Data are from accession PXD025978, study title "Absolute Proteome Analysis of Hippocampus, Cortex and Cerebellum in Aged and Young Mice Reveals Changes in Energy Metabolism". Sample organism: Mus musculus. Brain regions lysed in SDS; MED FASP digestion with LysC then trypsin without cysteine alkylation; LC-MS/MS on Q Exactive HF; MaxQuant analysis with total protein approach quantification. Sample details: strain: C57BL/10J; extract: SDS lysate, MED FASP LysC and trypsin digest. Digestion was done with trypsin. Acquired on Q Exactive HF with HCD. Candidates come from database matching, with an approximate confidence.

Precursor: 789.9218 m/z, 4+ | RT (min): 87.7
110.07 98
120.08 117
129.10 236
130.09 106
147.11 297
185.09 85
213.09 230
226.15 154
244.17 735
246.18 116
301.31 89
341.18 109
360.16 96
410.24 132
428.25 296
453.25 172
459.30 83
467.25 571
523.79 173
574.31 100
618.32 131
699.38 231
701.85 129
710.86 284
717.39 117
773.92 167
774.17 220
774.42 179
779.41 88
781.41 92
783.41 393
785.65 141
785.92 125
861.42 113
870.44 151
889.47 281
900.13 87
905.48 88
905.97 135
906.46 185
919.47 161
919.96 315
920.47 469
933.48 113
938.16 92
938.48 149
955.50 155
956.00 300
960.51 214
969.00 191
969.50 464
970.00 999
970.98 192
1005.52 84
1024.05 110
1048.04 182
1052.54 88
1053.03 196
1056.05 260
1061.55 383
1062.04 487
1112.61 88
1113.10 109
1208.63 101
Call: REIAGATPHITAAEGRLHNM[+15.9949]IVDLDNVVK
How sure: very likely, 90%
PTMs: oxidation on M20
Molecular formula: C135H226N42O43S
Monoisotopic mass: 3155.6510 Da
Precursor error: +2.3 ppm
Matched intensity: 35%
Organism: Mus musculus
Order not fixed by the main ion series: R1-T7, P8-H9, A13-L24, N26-V27
Fragment annotation: y17(2+) (970.00), b9(2+) (467.25), y1 (147.11), y19(2+) (1056.05), y1-18 (129.10), b7 (699.38), prec-64(4+) M+1 (774.17), prec-64(4+) M+2 (774.42), b10(2+) (523.79), b4-17 (453.25), prec-64(4+) (773.92), prec-17(4+) (785.65), y2 (246.18), b9 (933.48), y19-64(2+) (1024.05), b7-18(2+) (341.18), y1-17 (130.09), y5 (574.31), Imm-H (110.07), b25(3+) (900.13), y18(2+) (1005.52), y4 (459.30)